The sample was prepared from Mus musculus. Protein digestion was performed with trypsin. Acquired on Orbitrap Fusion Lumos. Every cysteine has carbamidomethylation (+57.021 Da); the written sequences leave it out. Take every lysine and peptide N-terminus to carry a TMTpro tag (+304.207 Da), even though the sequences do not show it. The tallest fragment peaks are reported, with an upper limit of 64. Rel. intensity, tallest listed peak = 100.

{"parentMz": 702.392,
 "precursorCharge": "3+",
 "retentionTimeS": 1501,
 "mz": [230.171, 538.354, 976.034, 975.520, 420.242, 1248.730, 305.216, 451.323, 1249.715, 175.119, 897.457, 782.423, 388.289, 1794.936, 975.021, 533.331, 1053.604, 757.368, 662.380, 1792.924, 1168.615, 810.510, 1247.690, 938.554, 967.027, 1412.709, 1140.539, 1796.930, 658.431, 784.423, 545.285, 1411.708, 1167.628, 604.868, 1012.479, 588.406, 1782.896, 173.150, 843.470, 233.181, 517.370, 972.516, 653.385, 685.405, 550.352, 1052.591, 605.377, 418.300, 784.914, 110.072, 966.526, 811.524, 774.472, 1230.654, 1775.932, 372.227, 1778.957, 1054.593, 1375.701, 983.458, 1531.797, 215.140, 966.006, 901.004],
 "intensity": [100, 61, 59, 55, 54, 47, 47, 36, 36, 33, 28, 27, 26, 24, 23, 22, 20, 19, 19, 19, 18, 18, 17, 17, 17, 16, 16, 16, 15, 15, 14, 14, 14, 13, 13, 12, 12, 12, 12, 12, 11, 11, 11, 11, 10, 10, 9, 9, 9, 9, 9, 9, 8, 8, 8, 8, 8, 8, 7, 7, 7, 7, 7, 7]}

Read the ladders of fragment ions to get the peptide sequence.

The neutral mass is 2104.154 Da for the 3+ precursor at m/z 702.392.

y ladder, starting at 19.018 for water plus a proton, read from the C-terminus:
y1 451.323: +432.305 = K(+304.21)
y2 538.354: +87.031 = S
y3 653.385: +115.031 = D
y4 782.423: +129.038 = E
y5 897.457: +115.034 = D
y6 1012.479: +115.022 = D
y7 1140.539: +128.060 = Q
Subtract the last y ion from the whole peptide (MH+): 964.62 = an open gap

b-ion series, N-terminus onward, starting at 1.007 (a proton):
b1 420.242: +419.235 = D with the terminal +304.21
b2 533.331: +113.089 = L/I

The complement of y 1140.539 lies 432.30 from b 533.331: K(+304.21)

Match: DLKQDDEDSK, calculated mass 2104.147 Da. Caveat: nothing in these steps tells L from I.

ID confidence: 0.99
Fragment assignments:
ion	m/z
intact tag	305.22
b1+	420.24
y1+	451.32
b2+	533.33
y2+	538.35
b5++	604.87
y3+	653.39
b6++	662.38
y4+	782.42
b8++	784.42
y9++	843.47
y5+	897.46
y6+	1012.48
y7+	1140.54